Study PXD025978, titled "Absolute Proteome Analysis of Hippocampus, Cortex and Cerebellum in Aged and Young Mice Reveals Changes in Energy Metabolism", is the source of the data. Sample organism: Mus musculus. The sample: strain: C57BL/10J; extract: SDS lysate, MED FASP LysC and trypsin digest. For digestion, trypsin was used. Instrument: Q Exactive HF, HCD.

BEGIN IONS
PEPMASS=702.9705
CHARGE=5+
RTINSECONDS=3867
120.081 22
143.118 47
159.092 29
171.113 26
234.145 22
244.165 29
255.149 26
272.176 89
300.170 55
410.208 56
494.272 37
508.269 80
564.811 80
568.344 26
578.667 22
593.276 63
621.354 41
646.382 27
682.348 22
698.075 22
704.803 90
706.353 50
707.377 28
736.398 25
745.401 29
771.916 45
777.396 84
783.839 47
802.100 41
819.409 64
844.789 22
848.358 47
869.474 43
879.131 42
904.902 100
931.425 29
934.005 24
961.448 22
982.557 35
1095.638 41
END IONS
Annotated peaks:
234.145	y2
593.276	y5
706.353	y6
777.396	y7
171.113	b2
802.100	b21+++
844.789	b22+++
879.131	b23+++
143.118	a2
Candidate: AVPEHAARLQRLAQIHIQQQDQCVAITEESK
Probability correct: 90%
Precursor mass error: -0.0 ppm
Intensity explained: 23%
Protein: Dynactin subunit 3 (Dctn3, Q9Z0Y1)
Protein positions: 118-148
Taxon: Mus musculus
Measured neutral mass: 3509.816 Da
Order not shown by the fragments: A1-V2, P3-D21, T27-E29, S30-K31